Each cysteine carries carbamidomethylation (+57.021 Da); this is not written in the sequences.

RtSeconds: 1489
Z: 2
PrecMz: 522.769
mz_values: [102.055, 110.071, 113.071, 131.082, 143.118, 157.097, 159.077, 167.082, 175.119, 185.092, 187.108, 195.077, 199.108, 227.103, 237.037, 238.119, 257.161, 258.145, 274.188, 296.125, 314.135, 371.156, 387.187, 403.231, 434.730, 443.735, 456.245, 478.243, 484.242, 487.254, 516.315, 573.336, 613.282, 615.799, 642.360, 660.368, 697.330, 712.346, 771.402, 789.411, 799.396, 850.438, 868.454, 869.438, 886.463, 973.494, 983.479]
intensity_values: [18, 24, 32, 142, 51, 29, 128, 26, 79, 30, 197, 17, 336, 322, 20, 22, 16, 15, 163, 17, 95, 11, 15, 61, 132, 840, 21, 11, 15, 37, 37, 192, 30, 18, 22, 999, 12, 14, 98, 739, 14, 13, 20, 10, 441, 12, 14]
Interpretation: ASPESGLEVR
Reliability: high
Modifications: none
Elemental formula: C43H73N13O17
Calculated monoisotopic mass: 1043.5247 Da
Share of listed intensity explained: 92%
Protein: Segment polarity protein dishevelled homolog DVL-3 (DVL3, Q92997)
Residues: 420-429
Taxon: Homo sapiens
Stretches of unproven order: none
What each peak is: 102.055 -> Imm-E | 131.082 -> a2 | 157.097 -> internal-SP-CO | 159.077 -> b2 | 167.082 -> internal-SP-H2O | 175.119 -> y1 | 185.092 -> internal-SP | 199.108 -> internal-PE-CO | 227.103 -> internal-PE | 238.119 -> b3-H2O | 257.161 -> y2-NH3 | 258.145 -> internal-SGL | 274.188 -> y2 | 296.125 -> internal-SPE-H2O | 314.135 -> internal-SPE | 371.156 -> internal-PESG | 387.187 -> internal-ESGL | 403.231 -> y3 | 434.730 -> y8-H2O 2+ | 443.735 -> y8 2+ | 478.243 -> y9-H2O 2+ | 484.242 -> internal-PESGL | 487.254 -> y9 2+ | 516.315 -> y4 | 573.336 -> y5 | 613.282 -> internal-PESGLE | 642.360 -> y6-H2O | 660.368 -> y6 | 771.402 -> y7-H2O | 789.411 -> y7 | 868.454 -> y8-H2O | 869.438 -> y8-NH3 | 886.463 -> y8 | 973.494 -> y9

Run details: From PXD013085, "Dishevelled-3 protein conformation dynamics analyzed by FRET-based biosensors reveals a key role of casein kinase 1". Sample: Homo sapiens. FLAG-DVL3 immunoprecipitation from HEK293, SDS-PAGE band excision, trypsin then chymotrypsin digestion; 1/10 analysed directly, rest TiO2 phosphopeptide-enriched; nanoLC C18 65 min gradient, Orbitrap Elite or Fusion Lumos, DDA HCD. The protease here was trypsin. The peptide ions were fragmented by HCD.